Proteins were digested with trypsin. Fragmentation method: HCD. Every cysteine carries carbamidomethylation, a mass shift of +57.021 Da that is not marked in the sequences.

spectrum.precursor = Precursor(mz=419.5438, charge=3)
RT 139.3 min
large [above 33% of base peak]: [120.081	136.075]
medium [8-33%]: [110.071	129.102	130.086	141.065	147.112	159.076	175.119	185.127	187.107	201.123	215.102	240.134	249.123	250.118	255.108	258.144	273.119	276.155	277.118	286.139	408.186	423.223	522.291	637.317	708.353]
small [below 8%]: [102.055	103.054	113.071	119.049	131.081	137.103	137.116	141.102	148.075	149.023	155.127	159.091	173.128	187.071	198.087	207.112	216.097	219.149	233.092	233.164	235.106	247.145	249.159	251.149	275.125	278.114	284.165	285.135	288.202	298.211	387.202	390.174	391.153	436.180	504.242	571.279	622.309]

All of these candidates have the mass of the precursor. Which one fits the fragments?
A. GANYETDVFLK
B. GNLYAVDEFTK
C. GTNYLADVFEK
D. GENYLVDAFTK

Answer: C (GTNYLADVFEK). Counting the matched b and y ions gives 1 for A, 1 for B, 9 for C and 2 for D.

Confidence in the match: 99%
Assignments:
120.08 → F immonium
136.08 → Y immonium
423.22 → y(3)
129.10 → y(1)-H2O
258.14 → y(2)-H2O
147.11 → y(1)
255.11 → b(3)-H2O
187.11 → DV-CO internal
250.12 → NY-CO internal
276.16 → y(2)
130.09 → y(1)-NH3
273.12 → b(3)
249.12 → FE-CO internal
185.13 → LA internal
141.07 → b(2)-H2O
408.19 → a(4)
277.12 → FE internal
159.08 → b(2)
286.14 → ADV internal
637.32 → y(5)
522.29 → y(4)
215.10 → DV internal
708.35 → y(6)
436.18 → b(4)
131.08 → a(2)
187.07 → AD internal
102.06 → E immonium
219.15 → VF-CO internal
278.11 → NY internal
247.15 → VF internal
216.10 → TN internal
198.09 → TN-H2O internal